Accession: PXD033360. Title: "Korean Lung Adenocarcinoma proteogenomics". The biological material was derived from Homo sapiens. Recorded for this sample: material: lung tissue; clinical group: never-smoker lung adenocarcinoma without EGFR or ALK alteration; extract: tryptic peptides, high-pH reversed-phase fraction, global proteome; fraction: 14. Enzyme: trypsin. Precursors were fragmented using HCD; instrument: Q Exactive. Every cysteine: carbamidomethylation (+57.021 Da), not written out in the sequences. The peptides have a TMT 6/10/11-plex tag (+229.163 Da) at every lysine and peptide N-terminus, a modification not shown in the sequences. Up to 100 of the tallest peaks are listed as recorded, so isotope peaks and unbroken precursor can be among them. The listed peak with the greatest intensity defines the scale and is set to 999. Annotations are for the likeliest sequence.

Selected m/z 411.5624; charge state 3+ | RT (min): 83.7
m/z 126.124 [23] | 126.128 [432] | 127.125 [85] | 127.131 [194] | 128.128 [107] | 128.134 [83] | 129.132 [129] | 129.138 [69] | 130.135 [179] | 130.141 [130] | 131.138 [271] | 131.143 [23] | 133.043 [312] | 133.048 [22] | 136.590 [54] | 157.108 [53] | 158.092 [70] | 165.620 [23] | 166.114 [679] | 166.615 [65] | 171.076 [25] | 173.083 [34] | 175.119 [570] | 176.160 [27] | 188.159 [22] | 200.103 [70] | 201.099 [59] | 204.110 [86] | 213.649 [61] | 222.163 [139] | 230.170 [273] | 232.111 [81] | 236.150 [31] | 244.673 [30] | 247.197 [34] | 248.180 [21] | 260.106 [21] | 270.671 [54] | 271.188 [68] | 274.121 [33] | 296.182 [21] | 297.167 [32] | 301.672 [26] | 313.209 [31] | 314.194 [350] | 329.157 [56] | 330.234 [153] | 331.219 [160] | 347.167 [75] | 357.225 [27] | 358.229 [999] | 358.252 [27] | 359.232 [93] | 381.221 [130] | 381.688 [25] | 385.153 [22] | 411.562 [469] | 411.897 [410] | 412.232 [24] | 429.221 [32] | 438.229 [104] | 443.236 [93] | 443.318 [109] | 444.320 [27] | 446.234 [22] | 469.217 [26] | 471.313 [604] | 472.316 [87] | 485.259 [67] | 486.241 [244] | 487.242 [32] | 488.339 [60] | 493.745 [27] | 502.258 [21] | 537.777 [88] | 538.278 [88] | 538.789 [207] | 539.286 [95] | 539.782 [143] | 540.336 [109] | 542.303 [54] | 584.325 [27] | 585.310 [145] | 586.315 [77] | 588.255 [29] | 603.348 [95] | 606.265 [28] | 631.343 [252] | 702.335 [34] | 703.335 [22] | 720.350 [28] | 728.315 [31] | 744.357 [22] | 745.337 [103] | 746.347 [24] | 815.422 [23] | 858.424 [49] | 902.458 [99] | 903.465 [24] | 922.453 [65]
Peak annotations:
m/z 175.119: y(1) +R
m/z 331.219: y(2) +R
m/z 166.114: y(2)²⁺
m/z 301.672: y(5)²⁺ +VGD
m/z 381.688: y(6)²⁺ +C
m/z 438.229: y(7)²⁺ +I
m/z 358.229: b(1) +Q
m/z 471.313: b(2) +I
m/z 631.343: b(3) +C
m/z 902.458: b(6) +VGD
m/z 157.108: y(1)-H2O
m/z 158.092: y(1)-NH3
m/z 313.209: y(2)-H2O
m/z 314.194: y(2)-NH3
m/z 429.221: y(3)-NH3
m/z 485.259: y(4)-H2O
m/z 486.241: y(4)-NH3
m/z 584.325: y(5)-H2O
m/z 585.310: y(5)-NH3
m/z 744.357: y(6)-H2O
m/z 745.337: y(6)-NH3
m/z 858.424: y(7)-NH3
m/z 330.234: a(1)
m/z 443.318: a(2)
m/z 603.348: a(3)
m/z 411.562: parent³⁺
m/z 232.111: int. CV-CO
m/z 260.106: int. CV
m/z 274.121: int. IC
m/z 329.157: int. GDR
m/z 133.043: imm(C(cam))
m/z 230.170: cleaved tag
m/z 126.124: reporter
m/z 126.128: reporter
m/z 127.125: reporter
m/z 127.131: reporter
m/z 128.128: reporter
m/z 128.134: reporter
m/z 129.132: reporter
m/z 129.138: reporter
m/z 130.135: reporter
m/z 130.141: reporter
m/z 131.138: reporter
m/z 131.143: reporter
m/z 166.615: y(2)²⁺ 13C
m/z 359.232: b(1) 13C
m/z 411.897: parent³⁺ 13C
m/z 412.232: parent³⁺ 13C2
m/z 444.320: a(2) 13C
m/z 472.316: b(2) 13C
m/z 487.242: y(4)-NH3 13C
m/z 586.315: y(5)-NH3 13C
m/z 903.465: b(6) 13C
Putative peptide: QICVGDRR (0.95)
Mods: only the fixed ones
Elemental formula: C47[13C]4H90N17[15N]O15S
Monoisotopic mass: 1231.6658 Da
Precursor mass error: -0.4 ppm
Intensity explained: 78%
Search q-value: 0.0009
Source protein: Cathepsin G (CTSG, P08311)
Position in protein: 184-191
Measured neutral mass: 1231.665 Da
Residues the ladder does not order: V4-D6